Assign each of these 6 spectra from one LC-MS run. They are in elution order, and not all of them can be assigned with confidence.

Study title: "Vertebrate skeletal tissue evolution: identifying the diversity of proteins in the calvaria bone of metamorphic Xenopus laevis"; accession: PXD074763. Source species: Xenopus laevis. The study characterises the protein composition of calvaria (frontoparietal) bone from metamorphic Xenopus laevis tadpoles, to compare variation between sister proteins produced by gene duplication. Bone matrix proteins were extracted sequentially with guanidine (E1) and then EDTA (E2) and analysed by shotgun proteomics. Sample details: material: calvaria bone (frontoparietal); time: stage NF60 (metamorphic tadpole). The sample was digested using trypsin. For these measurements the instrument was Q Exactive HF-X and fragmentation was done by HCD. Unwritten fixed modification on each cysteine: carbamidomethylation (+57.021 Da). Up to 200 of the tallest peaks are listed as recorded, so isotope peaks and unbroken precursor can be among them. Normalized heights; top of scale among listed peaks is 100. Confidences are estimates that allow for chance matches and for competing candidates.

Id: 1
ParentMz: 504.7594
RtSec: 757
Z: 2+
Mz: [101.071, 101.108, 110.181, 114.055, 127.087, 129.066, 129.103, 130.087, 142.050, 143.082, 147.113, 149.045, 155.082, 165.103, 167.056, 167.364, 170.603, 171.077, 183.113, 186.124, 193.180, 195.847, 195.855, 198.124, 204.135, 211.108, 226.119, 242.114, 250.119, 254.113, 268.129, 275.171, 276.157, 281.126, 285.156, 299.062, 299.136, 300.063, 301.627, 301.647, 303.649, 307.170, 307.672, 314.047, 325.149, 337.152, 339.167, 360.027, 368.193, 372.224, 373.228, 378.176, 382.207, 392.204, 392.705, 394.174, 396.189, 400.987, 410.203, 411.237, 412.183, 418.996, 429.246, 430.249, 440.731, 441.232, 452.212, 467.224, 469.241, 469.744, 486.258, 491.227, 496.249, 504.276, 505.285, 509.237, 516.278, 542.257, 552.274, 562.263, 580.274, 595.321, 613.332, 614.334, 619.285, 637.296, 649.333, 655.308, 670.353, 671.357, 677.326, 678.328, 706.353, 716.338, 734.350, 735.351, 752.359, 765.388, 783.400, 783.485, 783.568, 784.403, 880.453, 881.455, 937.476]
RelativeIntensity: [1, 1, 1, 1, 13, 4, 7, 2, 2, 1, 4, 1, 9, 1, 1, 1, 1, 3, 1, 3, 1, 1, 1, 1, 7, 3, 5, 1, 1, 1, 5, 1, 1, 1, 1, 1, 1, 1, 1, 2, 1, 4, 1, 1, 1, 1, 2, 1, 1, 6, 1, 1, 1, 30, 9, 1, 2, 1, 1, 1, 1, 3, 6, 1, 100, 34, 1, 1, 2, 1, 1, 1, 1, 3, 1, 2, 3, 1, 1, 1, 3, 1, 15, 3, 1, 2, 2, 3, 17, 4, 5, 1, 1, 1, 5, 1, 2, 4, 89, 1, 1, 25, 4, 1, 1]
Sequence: SGPPGPSGPAGK - near certain
Matched intensity: 23% | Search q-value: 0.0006
Ion assignments:
101.108: Imm-K
129.103: y1-H2O
130.087: y1-NH3
147.113: y1
186.124: y2-H2O
204.135: y2
226.119: int. GPA
242.114: b3
275.171: y3
299.136: int. GPSG
307.170: y7 2+
307.672: y7 2+ 13C
339.167: b4
368.193: a5
372.224: y4
373.228: y4 13C
378.176: b5-H2O
396.189: b5
410.203: int. PSGPA
429.246: y5
430.249: y5 13C
467.224: int. PSGPAG
496.249: p-NH3 2+
516.278: y6
562.263: b7-H2O
580.274: b7
595.321: y7-H2O
613.332: y7
614.334: y7 13C
619.285: b8-H2O
637.296: b8
670.353: y8
671.357: y8 13C
706.353: a9
716.338: b9-H2O
734.350: b9
735.351: b9 13C

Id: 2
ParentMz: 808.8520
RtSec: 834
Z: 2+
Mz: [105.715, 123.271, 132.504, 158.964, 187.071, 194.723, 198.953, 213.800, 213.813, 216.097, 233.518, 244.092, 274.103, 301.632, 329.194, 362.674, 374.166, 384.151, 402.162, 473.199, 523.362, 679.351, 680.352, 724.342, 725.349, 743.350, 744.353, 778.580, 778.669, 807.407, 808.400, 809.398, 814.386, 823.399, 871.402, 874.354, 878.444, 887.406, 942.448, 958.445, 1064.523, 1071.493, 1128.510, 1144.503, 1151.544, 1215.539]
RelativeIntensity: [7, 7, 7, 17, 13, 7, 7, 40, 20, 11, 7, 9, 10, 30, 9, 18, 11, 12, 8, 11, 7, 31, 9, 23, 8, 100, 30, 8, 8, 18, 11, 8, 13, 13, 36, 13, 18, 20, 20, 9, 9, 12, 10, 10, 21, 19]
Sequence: GESGASGEAGAP(+15.99)GPM(+15.99)GPR - toss-up; alternatively GESGASGEAGAP(+15.99)GP(+15.99)MGPR - long shot
Ion assignments (top candidate):
187.071: b2
216.097: int. SGA
274.103: b3
329.194: y3
374.166: a5
384.151: b5-H2O
402.162: b5
679.351: y7-CH4SO
680.352: y7-CH4SO 13C
743.350: y7
744.353: y7 13C
807.407: y9-CH4SO
814.386: y8
871.402: y9
874.354: b11
878.444: y10-CH4SO
942.448: y10
1071.493: y11
1128.510: y12
1151.544: y13-CH4SO
1215.539: y13

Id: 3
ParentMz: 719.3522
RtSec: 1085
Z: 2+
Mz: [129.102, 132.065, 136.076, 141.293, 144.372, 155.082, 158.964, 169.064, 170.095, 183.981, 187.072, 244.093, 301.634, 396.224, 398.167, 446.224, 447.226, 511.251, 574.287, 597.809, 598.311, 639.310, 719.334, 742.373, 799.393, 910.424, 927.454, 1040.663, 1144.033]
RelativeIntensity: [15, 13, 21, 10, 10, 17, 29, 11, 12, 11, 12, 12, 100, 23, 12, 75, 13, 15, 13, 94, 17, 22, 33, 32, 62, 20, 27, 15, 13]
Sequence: AGDPGLQGPAGAP(+15.99)GEK - toss-up
Ion assignments:
129.102: y1-H2O
155.082: int. PG
187.072: int. GE
244.093: b3
396.224: int. PGLQ
398.167: b5
446.224: y4
447.226: y4 13C
511.251: b6
574.287: y6
597.809: y13 2+
598.311: y13 2+ 13C
639.310: b7
742.373: y8
799.393: y9
910.424: y10-NH3
927.454: y10

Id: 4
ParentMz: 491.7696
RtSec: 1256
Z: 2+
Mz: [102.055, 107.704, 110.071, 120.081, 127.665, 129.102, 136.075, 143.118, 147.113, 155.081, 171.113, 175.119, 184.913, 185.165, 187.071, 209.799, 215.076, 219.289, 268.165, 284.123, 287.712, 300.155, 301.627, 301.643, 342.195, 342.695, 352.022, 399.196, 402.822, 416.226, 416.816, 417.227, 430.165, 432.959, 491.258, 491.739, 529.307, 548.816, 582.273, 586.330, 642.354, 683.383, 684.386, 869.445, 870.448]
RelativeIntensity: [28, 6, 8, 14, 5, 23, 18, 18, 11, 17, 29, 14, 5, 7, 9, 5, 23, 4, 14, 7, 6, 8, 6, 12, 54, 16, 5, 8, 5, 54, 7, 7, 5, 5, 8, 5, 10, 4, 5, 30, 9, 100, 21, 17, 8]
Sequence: LGEPGLP(+15.99)GAR - likely
Ion assignments:
102.055: Imm-E
143.118: a2
155.081: int. PG
171.113: b2
175.119: y1
187.071: int. GE
268.165: int. PGL
284.123: int. GEP
300.155: b3
342.195: y7 2+
342.695: y7 2+ 13C
399.196: y4-NH3
416.226: y4
417.227: y4 13C
529.307: y5
586.330: y6
683.383: y7
684.386: y7 13C
869.445: y9
870.448: y9 13C

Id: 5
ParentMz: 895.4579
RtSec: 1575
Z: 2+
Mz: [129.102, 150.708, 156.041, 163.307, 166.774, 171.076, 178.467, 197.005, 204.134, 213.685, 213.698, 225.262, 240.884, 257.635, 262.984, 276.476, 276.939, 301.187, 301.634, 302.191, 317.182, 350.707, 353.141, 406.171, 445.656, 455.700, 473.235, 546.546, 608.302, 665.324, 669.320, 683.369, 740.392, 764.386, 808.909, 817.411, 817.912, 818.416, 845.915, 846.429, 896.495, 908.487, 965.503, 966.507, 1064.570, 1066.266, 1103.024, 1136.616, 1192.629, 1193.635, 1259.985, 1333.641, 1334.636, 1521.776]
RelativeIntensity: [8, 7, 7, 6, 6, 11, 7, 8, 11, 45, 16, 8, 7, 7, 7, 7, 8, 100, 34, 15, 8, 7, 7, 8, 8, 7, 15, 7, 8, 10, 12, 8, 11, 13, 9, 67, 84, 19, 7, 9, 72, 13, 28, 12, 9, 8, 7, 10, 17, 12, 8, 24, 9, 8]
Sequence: VGP(+15.99)P(+15.99)GSAGAVGPAGPIGDPGK - likely
Ion assignments:
129.102: a2
171.076: int. GP(+15.99)
204.134: y2
301.187: y3
302.191: y3 13C
473.235: y5
683.369: y7
740.392: y8
817.411: y19 2+
817.912: y19 2+ 13C
818.416: y19 2+ 13C2
845.915: y20 2+
908.487: y10
965.503: y11
966.507: y11 13C
1064.570: y12
1192.629: y14
1193.635: y14 13C

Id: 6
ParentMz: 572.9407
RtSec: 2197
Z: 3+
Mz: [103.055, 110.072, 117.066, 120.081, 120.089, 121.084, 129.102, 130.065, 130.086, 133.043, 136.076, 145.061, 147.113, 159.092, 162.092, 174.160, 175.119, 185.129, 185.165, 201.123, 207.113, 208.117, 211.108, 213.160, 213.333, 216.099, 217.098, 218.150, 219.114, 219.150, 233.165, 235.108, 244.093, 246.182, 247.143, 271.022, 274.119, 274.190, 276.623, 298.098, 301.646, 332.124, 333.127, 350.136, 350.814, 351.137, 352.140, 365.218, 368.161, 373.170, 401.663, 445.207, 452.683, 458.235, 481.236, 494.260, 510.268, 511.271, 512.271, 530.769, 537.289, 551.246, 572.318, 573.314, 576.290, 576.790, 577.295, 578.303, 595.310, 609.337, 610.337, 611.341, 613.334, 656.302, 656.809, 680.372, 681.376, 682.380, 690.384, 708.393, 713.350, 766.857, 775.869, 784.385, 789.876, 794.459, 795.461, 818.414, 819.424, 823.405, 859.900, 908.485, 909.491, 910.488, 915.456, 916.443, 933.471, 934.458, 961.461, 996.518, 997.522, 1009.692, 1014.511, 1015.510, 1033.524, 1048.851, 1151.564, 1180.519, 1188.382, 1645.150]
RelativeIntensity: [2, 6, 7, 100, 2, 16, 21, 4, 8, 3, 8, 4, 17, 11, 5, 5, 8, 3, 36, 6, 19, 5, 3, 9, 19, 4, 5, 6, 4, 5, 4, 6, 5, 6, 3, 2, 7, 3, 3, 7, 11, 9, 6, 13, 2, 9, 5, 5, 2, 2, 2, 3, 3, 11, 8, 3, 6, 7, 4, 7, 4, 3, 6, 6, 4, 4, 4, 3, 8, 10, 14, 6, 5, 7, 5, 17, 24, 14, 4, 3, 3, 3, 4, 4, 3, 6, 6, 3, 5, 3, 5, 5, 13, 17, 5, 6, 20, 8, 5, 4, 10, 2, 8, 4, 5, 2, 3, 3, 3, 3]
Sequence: GSFICHCQLGYFVK picked at isotope +1 - very likely
Matched intensity: 30% | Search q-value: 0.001
Ion assignments:
110.072: Imm-H
117.066: a2
120.081: Imm-F
121.084: Imm-F 13C
129.102: y1-H2O
130.086: y1-NH3
133.043: Imm-C(cam)
136.076: Imm-Y
145.061: b2
147.113: y1
246.182: y2
274.119: b3-H2O
368.161: int. GYF
576.290: y9 2+
576.790: y9 2+ 13C
577.295: y9 2+ 13C2
613.334: y5
656.302: y10 2+
656.809: y10 2+ 13C
1014.511: y8
1015.510: y8 13C
1151.564: y9